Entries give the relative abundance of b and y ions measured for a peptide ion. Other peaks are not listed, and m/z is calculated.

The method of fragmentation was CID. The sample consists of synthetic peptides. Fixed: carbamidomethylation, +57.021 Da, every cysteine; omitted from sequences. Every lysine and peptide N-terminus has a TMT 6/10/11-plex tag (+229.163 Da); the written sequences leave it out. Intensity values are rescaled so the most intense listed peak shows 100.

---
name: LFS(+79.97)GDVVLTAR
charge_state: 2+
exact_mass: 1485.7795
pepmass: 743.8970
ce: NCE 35
peaks:
  - [246.156, 3, "y(2)"]
  - [329.716, 3, "y(6)^2"]
  - [343.254, 41, "b(1)"]
  - [347.204, 10, "y(3)"]
  - [387.229, 5, "y(7)^2"]
  - [460.288, 15, "y(4)"]
  - [490.323, 24, "b(2)"]
  - [499.239, 3, "y(9)^2"]
  - [559.356, 94, "y(5)"]
  - [572.774, 7, "y(10)^2"]
  - [657.321, 9, "b(3)"]
  - [658.425, 68, "y(6)"]
  - [714.343, 11, "b(4)"]
  - [773.452, 9, "y(7)"]
  - [829.369, 32, "b(5)"]
  - [830.473, 100, "y(8)"]
  - [928.438, 17, "b(6)"]
  - [997.471, 25, "y(9)"]
  - [1027.506, 15, "b(7)"]
  - [1140.590, 10, "b(8)"]
  - [1144.540, 40, "y(10)"]
  - [1241.638, 1, "b(9)"]
  - [1312.675, 5, "b(10)"]

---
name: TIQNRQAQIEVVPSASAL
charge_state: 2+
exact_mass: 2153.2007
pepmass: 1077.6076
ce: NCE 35
peaks:
  - [444.302, 1, "b(2)"]
  - [545.293, 35, "y(6)"]
  - [572.361, 2, "b(3)"]
  - [641.875, 6, "b(9)^2"]
  - [644.361, 10, "y(7)"]
  - [686.403, 2, "b(4)"]
  - [706.396, 67, "b(10)^2"]
  - [755.931, 77, "b(11)^2"]
  - [791.931, 5, "y(15)^2"]
  - [805.465, 100, "b(12)^2"]
  - [842.505, 2, "b(5)"]
  - [853.991, 4, "b(13)^2"]
  - [872.472, 1, "y(9)"]
  - [897.507, 8, "b(14)^2"]
  - [933.026, 12, "b(15)^2"]
  - [970.563, 3, "b(6)"]
  - [976.542, 24, "b(16)^2"]
  - [1012.060, 22, "b(17)^2"]
  - [1041.600, 6, "b(7)"]
  - [1169.659, 7, "b(8)"]
  - [1282.743, 15, "b(9)"]
  - [1411.786, 11, "b(10)"]
  - [1468.812, 2, "y(14)"]
  - [1510.854, 23, "b(11)"]
  - [1582.855, 8, "y(15)"]
  - [1609.922, 89, "b(12)"]
  - [1710.913, 2, "y(16)"]
  - [1823.997, 1, "y(17)"]

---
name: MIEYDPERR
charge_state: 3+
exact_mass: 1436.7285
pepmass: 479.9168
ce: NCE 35
peaks:
  - [166.114, 11, "y(2)^2"]
  - [175.119, 5, "y(1)"]
  - [230.635, 1, "y(3)^2"]
  - [279.161, 100, "y(4)^2"]
  - [331.220, 2, "y(2)"]
  - [361.211, 3, "b(1)"]
  - [418.206, 23, "y(6)^2"]
  - [460.263, 2, "y(3)"]
  - [539.270, 1, "y(8)^2"]
  - [557.315, 2, "y(4)"]
  - [603.337, 14, "b(3)"]
  - [632.316, 4, "b(8)^2"]
  - [766.401, 1, "b(4)"]
  - [881.428, 39, "b(5)"]
  - [1107.523, 3, "b(7)"]

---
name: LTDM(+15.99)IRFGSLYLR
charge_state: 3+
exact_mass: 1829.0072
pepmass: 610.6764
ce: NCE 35
peaks:
  - [488.278, 25, "b(6)^2"]
  - [559.329, 100, "b(3)"]
  - [636.350, 75, "y(10)^2"]
  - [690.381, 25, "b(10)^2"]
  - [708.404, 12, "y(6)"]
  - [771.913, 50, "b(11)^2"]
  - [828.455, 25, "b(12)^2"]
  - [855.472, 25, "y(7)"]

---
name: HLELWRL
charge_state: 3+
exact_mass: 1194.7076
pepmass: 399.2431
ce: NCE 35
peaks:
  - [132.102, 1, "y(1)"]
  - [184.118, 4, "b(1)^2"]
  - [237.645, 1, "y(3)^2"]
  - [240.660, 11, "b(2)^2"]
  - [288.203, 7, "y(2)"]
  - [294.187, 11, "y(4)^2"]
  - [305.182, 90, "b(3)^2"]
  - [358.708, 1, "y(5)^2"]
  - [361.724, 100, "b(4)^2"]
  - [367.229, 80, "b(1)"]
  - [415.250, 7, "y(6)^2"]
  - [454.763, 2, "b(5)^2"]
  - [474.282, 47, "y(3)"]
  - [480.313, 22, "b(2)"]
  - [532.814, 2, "b(6)^2"]
  - [587.366, 84, "y(4)"]
  - [609.356, 17, "b(3)"]
  - [716.409, 19, "y(5)"]
  - [722.440, 2, "b(4)"]
  - [829.493, 1, "y(6)"]

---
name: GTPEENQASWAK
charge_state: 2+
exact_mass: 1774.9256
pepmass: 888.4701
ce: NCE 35
peaks:
  - [287.192, 8, "b(1)"]
  - [376.276, 46, "y(1)"]
  - [388.239, 45, "b(2)"]
  - [447.313, 43, "y(2)"]
  - [460.264, 4, "y(6)^2"]
  - [614.335, 32, "b(4)"]
  - [633.392, 38, "y(3)"]
  - [694.854, 9, "y(10)^2"]
  - [720.424, 61, "y(4)"]
  - [743.377, 44, "b(5)"]
  - [745.378, 6, "y(11)^2"]
  - [791.461, 48, "y(5)"]
  - [857.420, 33, "b(6)"]
  - [919.520, 14, "y(6)"]
  - [985.479, 33, "b(7)"]
  - [1033.563, 47, "y(7)"]
  - [1056.516, 38, "b(8)"]
  - [1143.548, 29, "b(9)"]
  - [1162.605, 31, "y(8)"]
  - [1291.648, 5, "y(9)"]
  - [1329.627, 15, "b(10)"]
  - [1388.701, 100, "y(10)"]
  - [1400.664, 37, "b(11)"]
  - [1489.748, 8, "y(11)"]

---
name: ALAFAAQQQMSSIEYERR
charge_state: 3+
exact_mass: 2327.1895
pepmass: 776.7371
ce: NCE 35
peaks:
  - [301.207, 13, "b(1)"]
  - [312.167, 18, "y(4)^2"]
  - [331.220, 17, "y(2)"]
  - [376.688, 7, "y(5)^2"]
  - [414.291, 18, "b(2)"]
  - [433.230, 2, "y(6)^2"]
  - [460.263, 1, "y(3)"]
  - [476.746, 4, "y(7)^2"]
  - [485.328, 33, "b(3)"]
  - [520.262, 4, "y(8)^2"]
  - [585.782, 9, "y(9)^2"]
  - [623.326, 9, "y(4)"]
  - [632.397, 54, "b(4)"]
  - [649.812, 4, "y(10)^2"]
  - [703.434, 100, "b(5)"]
  - [713.841, 10, "y(11)^2"]
  - [752.369, 8, "y(5)"]
  - [813.389, 9, "y(13)^2"]
  - [848.907, 8, "y(14)^2"]
  - [865.453, 7, "y(6)"]
  - [902.530, 37, "b(7)"]
  - [922.441, 26, "y(15)^2"]
  - [952.485, 3, "y(7)"]
  - [957.960, 36, "y(16)^2"]
  - [1014.502, 52, "y(17)^2"]
  - [1030.588, 16, "b(8)"]
  - [1039.517, 7, "y(8)"]
  - [1077.546, 47, "b(17)^2"]
  - [1158.647, 8, "b(9)"]
  - [1170.557, 2, "y(9)"]
  - [1289.687, 6, "b(10)"]
  - [1298.616, 1, "y(10)"]
  - [1376.719, 3, "b(11)"]
  - [1426.674, 1, "y(11)"]
  - [1463.751, 1, "b(12)"]
  - [1705.878, 6, "b(14)"]
  - [1997.984, 1, "b(16)"]

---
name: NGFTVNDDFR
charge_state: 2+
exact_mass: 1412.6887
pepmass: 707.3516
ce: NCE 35
peaks:
  - [322.187, 82, "y(2)"]
  - [344.213, 3, "b(1)"]
  - [401.235, 3, "b(2)"]
  - [437.214, 12, "y(3)"]
  - [507.238, 2, "y(8)^2"]
  - [548.303, 6, "b(3)"]
  - [649.351, 7, "b(4)"]
  - [666.284, 1, "y(5)"]
  - [748.419, 8, "b(5)"]
  - [765.353, 3, "y(6)"]
  - [862.462, 4, "b(6)"]
  - [866.400, 3, "y(7)"]
  - [977.489, 25, "b(7)"]
  - [1013.469, 2, "y(8)"]
  - [1070.490, 5, "y(9)"]
  - [1092.516, 100, "b(8)"]
  - [1239.584, 3, "b(9)"]